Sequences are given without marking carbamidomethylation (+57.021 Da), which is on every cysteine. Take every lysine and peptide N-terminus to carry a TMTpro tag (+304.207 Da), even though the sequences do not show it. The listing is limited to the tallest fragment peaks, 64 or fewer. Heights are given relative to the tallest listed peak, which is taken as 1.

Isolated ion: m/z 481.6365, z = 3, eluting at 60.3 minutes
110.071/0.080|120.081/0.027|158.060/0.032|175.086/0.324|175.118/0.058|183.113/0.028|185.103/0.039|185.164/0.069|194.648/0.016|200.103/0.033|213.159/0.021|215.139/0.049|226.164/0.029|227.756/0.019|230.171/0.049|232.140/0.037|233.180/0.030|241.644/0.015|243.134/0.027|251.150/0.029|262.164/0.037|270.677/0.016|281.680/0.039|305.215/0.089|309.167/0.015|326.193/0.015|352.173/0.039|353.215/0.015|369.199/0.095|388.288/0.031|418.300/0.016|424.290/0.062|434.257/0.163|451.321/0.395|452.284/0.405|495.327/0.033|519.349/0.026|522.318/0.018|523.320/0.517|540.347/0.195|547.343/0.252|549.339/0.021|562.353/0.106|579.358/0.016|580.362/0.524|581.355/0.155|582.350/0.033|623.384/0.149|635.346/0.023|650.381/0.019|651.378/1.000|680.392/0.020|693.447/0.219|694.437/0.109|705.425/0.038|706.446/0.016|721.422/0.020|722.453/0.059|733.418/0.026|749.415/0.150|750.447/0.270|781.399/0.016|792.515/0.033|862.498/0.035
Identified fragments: 451.32 is y(1)+ +K | 226.16 is y(1)++ | 580.36 is y(2)+ +E | 693.45 is y(3)+ +L | 792.52 is y(4)+ +V | 452.28 is b(1)+ +F | 523.32 is b(2)+ +A | 651.38 is b(3)+ +Q | 750.45 is b(4)+ +V | 562.35 is y(2)-H2O+ | 281.68 is y(2)-H2O++ | 733.42 is b(4)-NH3+ | 424.29 is a(1)+ | 495.33 is a(2)+ | 623.38 is a(3)+ | 722.45 is a(4)+ | 185.16 is internal VL-CO | 200.10 is internal AQ | 213.16 is internal VL | 215.14 is internal LE-CO | 243.13 is internal LE | 120.08 is immonium F | 305.22 is whole tag
Assignment: FAQVLEK
Estimated probability: 0.90
Modified residues: only the fixed ones | Elemental formula: C55[13C]14H113N11[15N]4O17 | Precursor error: +6.0 ppm | Share of listed intensity explained: 64% | Bond coverage: 6 of 6 | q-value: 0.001 | Protein: Long-chain fatty acid transport protein 4 (SLC27A4, Q6P1M0) | Location: 565-571 | Taxon: Homo sapiens

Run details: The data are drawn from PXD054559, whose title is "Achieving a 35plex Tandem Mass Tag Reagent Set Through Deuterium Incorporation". Species sampled: Homo sapiens. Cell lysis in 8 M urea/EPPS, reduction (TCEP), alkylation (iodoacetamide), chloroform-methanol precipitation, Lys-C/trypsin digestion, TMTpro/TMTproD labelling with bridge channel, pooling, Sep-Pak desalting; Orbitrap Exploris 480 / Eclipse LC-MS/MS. Conditions of this sample: material: cells. The proteins were cleaved with trypsin. The method of fragmentation was HCD.